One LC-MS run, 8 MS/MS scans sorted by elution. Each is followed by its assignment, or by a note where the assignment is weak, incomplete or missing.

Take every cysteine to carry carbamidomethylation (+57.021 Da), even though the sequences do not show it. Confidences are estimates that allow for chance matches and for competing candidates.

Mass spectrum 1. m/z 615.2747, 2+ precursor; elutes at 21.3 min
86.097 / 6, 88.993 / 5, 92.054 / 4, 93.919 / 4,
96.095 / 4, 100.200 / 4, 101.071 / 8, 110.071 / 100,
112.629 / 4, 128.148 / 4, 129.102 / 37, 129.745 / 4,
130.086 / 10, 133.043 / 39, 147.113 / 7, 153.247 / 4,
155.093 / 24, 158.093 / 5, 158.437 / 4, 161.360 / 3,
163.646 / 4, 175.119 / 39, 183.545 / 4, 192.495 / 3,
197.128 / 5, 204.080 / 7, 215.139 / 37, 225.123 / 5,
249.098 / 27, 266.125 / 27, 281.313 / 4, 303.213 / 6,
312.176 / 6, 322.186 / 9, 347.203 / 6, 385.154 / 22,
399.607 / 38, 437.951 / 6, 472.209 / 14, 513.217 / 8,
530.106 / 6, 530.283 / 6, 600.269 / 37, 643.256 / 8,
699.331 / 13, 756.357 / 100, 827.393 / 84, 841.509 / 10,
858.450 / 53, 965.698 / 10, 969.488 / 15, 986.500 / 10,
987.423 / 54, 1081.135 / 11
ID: ELCAGVQCHR
Confidence: 90%
Precursor mass error: -7.5 ppm
Ion assignments: imm(L/I) (86.097) | imm(Q) (101.071) | imm(H) (110.071) | imm(C(cam)) (133.043) | y1-NH3+ (158.093) | y1+ (175.119) | a2+ (215.139) | b2-H2O+ (225.123) | y2+ (312.176) | b3-H2O+ (385.154) | y3+ (472.209) | b5-H2O+ (513.217) | y4+ (600.269) | y5+ (699.331) | y6+ (756.357) | y7+ (827.393) | y8+ (987.423)

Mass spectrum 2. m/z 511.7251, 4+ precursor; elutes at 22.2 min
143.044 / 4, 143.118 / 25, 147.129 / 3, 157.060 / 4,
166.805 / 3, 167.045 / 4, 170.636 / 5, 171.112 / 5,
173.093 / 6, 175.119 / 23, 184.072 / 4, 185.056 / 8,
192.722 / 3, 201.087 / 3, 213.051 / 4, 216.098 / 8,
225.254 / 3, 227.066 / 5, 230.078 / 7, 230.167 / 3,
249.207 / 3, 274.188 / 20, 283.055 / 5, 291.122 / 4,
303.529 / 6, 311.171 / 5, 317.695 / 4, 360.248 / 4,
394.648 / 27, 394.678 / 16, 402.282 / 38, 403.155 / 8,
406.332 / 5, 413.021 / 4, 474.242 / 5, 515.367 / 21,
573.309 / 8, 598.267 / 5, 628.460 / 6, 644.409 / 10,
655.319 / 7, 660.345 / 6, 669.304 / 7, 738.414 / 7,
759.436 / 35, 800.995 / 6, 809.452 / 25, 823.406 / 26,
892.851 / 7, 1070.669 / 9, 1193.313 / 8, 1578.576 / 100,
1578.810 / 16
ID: NDSQNGHCDEQDEIKVR
Confidence: 90%
Precursor mass error: +0.0 ppm | Taxon: Schistosoma mansoni
Ion assignments: y1+ (175.119) | b2-NH3+ (213.051) | b2+ (230.078) | y2+ (274.188) | y3+ (402.282) | y4+ (515.367) | y5+ (644.409) | y6+ (759.436)
Probable second peptide in the scan: AEYSVGNQR (2+), giving b2+ (201.087) | y4+ (474.242) | y5+ (573.309) | y6+ (660.345) | y7+ (823.406)

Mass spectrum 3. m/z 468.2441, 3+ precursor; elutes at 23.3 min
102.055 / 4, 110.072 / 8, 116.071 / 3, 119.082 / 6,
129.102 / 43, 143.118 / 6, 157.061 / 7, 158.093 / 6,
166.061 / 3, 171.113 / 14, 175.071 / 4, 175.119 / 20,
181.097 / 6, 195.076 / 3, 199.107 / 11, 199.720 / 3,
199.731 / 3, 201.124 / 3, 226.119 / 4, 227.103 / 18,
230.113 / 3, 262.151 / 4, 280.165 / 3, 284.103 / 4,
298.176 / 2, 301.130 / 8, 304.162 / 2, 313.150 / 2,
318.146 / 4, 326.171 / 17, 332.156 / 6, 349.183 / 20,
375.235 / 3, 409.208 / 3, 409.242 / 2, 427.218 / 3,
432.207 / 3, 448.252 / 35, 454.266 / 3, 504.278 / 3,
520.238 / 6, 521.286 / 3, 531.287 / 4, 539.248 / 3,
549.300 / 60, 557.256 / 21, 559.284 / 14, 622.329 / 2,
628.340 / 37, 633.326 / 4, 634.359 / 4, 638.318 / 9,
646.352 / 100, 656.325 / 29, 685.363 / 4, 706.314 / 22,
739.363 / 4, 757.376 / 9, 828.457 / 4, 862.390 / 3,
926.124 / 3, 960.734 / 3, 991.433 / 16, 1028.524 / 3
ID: VAIKENDEETVR
Confidence: 90%
Precursor mass error: +0.4 ppm | Taxon: Schistosoma mansoni
Ion assignments: imm(E) (102.055) | a2+ (143.118) | y1-NH3+ (158.093) | b2+ (171.113) | y1+ (175.119) | y3+ (375.235) | y4+ (504.278) | y5+ (633.326) | y7+ (862.390) | y8+ (991.433)

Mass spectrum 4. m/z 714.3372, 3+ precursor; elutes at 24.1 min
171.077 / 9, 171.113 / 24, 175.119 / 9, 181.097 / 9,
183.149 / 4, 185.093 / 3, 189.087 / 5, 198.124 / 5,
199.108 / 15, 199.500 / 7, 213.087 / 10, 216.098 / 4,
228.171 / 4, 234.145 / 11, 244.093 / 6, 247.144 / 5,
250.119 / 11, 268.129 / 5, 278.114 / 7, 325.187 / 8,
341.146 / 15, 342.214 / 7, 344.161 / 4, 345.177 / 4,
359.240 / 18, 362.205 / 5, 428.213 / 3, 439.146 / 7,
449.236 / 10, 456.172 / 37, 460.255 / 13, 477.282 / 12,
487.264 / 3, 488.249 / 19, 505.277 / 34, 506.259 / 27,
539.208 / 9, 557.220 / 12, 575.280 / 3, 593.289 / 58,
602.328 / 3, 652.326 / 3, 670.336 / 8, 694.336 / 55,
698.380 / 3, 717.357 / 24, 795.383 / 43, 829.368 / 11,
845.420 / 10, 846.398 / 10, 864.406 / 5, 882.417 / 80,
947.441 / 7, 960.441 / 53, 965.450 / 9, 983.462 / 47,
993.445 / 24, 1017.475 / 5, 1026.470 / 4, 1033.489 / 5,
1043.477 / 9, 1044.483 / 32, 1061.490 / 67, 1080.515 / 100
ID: KVNYPDQDTPTSTTSGSQSK
Confidence: 99%
Precursor mass error: -1.0 ppm | Taxon: Schistosoma mansoni
Ion assignments: TS-H2O internal (171.077) | TP-CO internal (171.113) | TP-H2O internal (181.097) | PD-CO internal (185.093) | TS internal (189.087) | TP internal (199.108) | PD internal (213.087) | SQ internal (216.098) | b2+ (228.171) | y2+ (234.145) | DQ internal (244.093) | NY-CO internal (250.119) | NY internal (278.114) | b3-NH3+ (325.187) | PDQ internal (341.146) | b3+ (342.214) | y3-NH3+ (345.177) | y3+ (362.205) | y4+ (449.236) | PDQD internal (456.172) | a4+ (477.282) | b4-H2O+ (487.264) | b4-NH3+ (488.249) | b4+ (505.277) | y5+ (506.259) | PDQDT internal (557.220) | y6-H2O+ (575.280) | y6+ (593.289) | b5+ (602.328) | y7+ (694.336) | b6+ (717.357) | y8+ (795.383) | b7+ (845.420) | y9-H2O+ (864.406) | y9+ (882.417) | b8+ (960.441) | y10-H2O+ (965.450) | y10+ (983.462) | a9+ (1033.489) | b9-H2O+ (1043.477) | b9+ (1061.490) | y11+ (1080.515)

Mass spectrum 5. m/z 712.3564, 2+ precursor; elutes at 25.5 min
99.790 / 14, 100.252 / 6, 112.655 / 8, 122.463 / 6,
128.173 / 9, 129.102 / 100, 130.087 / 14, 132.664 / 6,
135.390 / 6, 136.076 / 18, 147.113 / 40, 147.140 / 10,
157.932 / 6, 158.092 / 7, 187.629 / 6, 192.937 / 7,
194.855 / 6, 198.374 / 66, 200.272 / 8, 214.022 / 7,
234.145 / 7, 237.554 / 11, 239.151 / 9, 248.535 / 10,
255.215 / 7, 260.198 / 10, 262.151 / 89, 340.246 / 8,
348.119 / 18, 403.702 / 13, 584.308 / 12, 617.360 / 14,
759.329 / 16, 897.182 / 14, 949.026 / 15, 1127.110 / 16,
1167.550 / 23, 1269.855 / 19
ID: KQEEYEATNALK
Confidence: 90%
Precursor mass error: -0.6 ppm | Taxon: Schistosoma mansoni
Ion assignments: y1-H2O+ (129.102) | y1-NH3+ (130.087) | imm(Y) (136.076) | y1+ (147.113) | b2-H2O+ (239.151) | y2+ (260.198) | y6+ (617.360) | y10+ (1167.550)

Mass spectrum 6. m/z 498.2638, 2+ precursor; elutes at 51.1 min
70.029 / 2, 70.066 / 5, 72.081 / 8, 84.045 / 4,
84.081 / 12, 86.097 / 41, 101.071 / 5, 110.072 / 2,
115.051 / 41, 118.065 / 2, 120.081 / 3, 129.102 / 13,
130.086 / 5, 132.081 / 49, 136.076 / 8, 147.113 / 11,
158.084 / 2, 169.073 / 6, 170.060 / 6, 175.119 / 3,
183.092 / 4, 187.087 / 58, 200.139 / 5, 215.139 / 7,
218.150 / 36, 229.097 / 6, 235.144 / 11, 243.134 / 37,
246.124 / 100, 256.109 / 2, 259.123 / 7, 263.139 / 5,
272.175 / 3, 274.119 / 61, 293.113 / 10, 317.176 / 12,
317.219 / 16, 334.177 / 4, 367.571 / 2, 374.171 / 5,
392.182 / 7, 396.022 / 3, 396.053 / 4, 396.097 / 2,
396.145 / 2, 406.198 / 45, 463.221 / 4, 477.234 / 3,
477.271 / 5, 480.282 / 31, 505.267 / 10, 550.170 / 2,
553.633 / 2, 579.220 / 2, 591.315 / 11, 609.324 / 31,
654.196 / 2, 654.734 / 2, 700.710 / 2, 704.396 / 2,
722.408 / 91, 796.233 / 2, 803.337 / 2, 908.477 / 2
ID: SWIEYVAK
Confidence: 99%
Precursor mass error: +0.7 ppm | Taxon: Schistosoma mansoni
Ion assignments: imm(V) (72.081) | imm(E-H2O) (84.045) | imm(K-NH3) (84.081) | imm(L/I) (86.097) | y1-H2O+ (129.102) | y1-NH3+ (130.086) | imm(Y) (136.076) | y1+ (147.113) | y2-H2O+ (200.139) | IE-CO internal (215.139) | y2+ (218.150) | YV-CO internal (235.144) | IE internal (243.134) | a2+ (246.124) | b2-H2O+ (256.109) | YV internal (263.139) | b2+ (274.119) | EY internal (293.113) | y3+ (317.219) | YVA internal (334.177) | EYV-H2O internal (374.171) | EYV internal (392.182) | IEY internal (406.198) | EYVA internal (463.221) | y4+ (480.282) | IEYV internal (505.267) | y5-H2O+ (591.315) | y5+ (609.324) | y6-H2O+ (704.396) | y6+ (722.408)

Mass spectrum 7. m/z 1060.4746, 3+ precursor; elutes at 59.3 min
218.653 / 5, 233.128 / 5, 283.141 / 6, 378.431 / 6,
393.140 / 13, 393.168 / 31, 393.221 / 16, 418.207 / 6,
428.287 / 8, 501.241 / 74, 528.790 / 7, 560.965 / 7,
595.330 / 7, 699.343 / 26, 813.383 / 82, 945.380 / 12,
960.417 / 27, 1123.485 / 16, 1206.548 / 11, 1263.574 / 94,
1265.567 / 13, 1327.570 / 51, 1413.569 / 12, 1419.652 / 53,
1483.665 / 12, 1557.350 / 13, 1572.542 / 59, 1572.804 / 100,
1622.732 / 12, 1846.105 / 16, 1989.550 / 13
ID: NAPYGGAGGGGSGYMGSGVVGVGFYM[+15.9949]GGPTPNDR
Confidence: 60%
Ion assignments: b3+ (283.141) | y4+ (501.241) | y6+ (699.343) | y8+ (813.383) | y9+ (960.417) | y10+ (1123.485) | y11-CH4SO+ (1206.548) | y12-CH4SO+ (1263.574) | y12+ (1327.570) | y14+ (1483.665)

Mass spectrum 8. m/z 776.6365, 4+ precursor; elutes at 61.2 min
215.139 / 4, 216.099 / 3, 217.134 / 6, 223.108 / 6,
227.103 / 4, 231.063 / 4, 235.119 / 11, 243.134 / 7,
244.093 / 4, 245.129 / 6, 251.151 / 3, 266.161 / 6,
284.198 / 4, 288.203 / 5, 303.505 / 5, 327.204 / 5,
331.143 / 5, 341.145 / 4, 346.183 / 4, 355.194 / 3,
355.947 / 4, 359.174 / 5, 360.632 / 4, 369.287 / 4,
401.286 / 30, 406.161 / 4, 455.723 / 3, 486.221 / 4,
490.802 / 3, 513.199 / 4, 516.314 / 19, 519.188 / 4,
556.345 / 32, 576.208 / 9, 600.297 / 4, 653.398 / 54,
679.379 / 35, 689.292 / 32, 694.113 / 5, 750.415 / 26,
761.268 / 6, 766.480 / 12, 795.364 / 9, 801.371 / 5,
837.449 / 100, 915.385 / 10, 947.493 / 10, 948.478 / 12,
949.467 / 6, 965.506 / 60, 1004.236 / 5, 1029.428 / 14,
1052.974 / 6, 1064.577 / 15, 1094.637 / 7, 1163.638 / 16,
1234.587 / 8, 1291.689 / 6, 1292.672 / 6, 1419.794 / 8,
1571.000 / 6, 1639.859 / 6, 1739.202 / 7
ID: IGCKDDPENFEEIHKQVVQSAYDIIR
Confidence: 99%
Precursor mass error: +2.8 ppm
Ion assignments: EI-CO internal (215.139) | QS internal (216.099) | PE internal (227.103) | DD internal (231.063) | EI internal (243.134) | EN internal (244.093) | IH internal (251.151) | HK internal (266.161) | y2+ (288.203) | QVV internal (327.204) | b3+ (331.143) | PEN internal (341.145) | y3+ (401.286) | FEE internal (406.161) | y4+ (516.314) | CKDD internal (519.188) | y5+ (679.379) | b6+ (689.292) | y6+ (750.415) | y7+ (837.449) | b8+ (915.385) | y8-H2O+ (947.493) | y8-NH3+ (948.478) | y8+ (965.506) | b9+ (1029.428) | y9+ (1064.577) | y10+ (1163.638) | y11+ (1291.689) | y12+ (1419.794)

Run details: Sample origin: Schistosoma mansoni. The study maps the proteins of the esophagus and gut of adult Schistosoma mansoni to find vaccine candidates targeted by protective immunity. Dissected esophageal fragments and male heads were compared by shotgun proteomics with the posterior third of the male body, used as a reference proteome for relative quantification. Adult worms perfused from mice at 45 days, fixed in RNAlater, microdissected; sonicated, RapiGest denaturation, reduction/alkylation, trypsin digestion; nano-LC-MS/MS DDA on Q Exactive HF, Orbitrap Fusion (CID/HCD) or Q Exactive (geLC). The sample: material: esophageal fragment; time: adult, 45 days after mouse infection. The proteins were cleaved with trypsin.